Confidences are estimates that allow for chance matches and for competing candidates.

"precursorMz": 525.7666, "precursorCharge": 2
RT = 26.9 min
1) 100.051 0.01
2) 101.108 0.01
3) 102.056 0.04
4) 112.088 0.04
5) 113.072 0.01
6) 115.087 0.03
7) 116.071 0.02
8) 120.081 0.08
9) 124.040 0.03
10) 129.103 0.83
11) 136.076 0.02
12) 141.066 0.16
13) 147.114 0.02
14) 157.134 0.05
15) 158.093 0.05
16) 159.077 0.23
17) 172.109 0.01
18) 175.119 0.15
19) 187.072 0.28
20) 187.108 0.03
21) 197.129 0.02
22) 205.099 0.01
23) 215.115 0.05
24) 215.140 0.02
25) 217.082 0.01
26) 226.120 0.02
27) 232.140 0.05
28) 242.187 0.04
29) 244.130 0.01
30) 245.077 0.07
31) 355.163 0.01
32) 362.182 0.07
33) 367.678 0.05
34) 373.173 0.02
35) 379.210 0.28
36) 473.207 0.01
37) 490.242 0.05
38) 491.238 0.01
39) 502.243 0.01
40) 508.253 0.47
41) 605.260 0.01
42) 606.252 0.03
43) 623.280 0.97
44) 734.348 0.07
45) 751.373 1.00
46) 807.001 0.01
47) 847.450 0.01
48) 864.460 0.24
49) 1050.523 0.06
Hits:
#1 GEIKDEFGR - 0.99
Modifications: none; Theoretical neutral mass: 1049.5142 Da; Share of listed intensity explained: 77%; Bonds covered: 7 of 8; Protein: Urocanate reductase (FUT82_04145, A0A0B7GRK1); Position in protein: 499-507; Measured neutral mass: 1049.519 Da; Order not fixed by the main ion series: G1-E2
Peak annotations:
m/z 175.12: y1
m/z 232.14: y2
m/z 379.21: y3
m/z 508.25: y4
m/z 623.28: y5
m/z 751.37: y6
m/z 864.46: y7
m/z 187.07: b2
m/z 158.09: y1-17
m/z 215.12: y2-17
m/z 362.18: y3-17
m/z 490.24: y4-18
m/z 606.25: y5-17
m/z 734.35: y6-17
m/z 367.68: y6-17^2
m/z 159.08: a2
m/z 1050.52: parent
m/z 205.10: FG internal
m/z 217.08: DE-28 internal
m/z 242.19: IK internal
m/z 244.13: KD internal
m/z 245.08: DE internal
m/z 355.16: KDE-18 internal
m/z 373.17: KDE internal
m/z 101.11: immonium K
m/z 102.06: immonium E
m/z 112.09: immonium R-17
m/z 120.08: immonium F

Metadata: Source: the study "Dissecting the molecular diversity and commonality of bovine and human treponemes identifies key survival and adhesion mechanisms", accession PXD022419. Experimental condition: material: cell pellet. Proteins were subjected to digestion with trypsin. Tandem mass spectra were obtained on Q Exactive.